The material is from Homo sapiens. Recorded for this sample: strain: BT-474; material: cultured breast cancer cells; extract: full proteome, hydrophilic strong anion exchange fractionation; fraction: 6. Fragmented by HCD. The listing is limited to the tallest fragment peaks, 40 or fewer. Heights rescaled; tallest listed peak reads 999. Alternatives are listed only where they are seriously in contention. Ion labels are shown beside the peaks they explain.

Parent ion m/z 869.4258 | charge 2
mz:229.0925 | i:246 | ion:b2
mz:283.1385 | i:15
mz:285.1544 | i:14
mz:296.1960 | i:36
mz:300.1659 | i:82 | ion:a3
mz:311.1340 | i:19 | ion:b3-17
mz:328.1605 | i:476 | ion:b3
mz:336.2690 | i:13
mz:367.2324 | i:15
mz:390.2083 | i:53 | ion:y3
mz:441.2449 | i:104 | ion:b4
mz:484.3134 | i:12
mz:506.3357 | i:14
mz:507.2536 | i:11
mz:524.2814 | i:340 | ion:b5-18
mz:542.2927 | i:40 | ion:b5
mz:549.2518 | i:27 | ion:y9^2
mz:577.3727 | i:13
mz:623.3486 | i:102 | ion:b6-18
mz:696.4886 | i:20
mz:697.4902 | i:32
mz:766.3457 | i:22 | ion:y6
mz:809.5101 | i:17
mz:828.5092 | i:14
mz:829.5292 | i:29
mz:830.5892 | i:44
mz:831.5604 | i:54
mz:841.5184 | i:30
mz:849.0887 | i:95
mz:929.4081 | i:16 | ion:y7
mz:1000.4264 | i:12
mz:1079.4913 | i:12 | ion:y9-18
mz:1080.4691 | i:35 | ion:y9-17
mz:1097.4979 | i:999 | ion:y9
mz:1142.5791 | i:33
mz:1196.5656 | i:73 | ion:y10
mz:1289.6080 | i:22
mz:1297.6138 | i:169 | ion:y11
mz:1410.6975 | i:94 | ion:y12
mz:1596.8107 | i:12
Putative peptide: [Carbamyl]-NAVITVPAYFNDSQR
Estimated confidence: 99%
Chemical formula: C76H116N22O25; Error: -6.4 ppm; Neutral mass: 1736.837 Da; Residues whose order the peaks leave open: N1-A2, P7-A8, F10-D12, S13-R15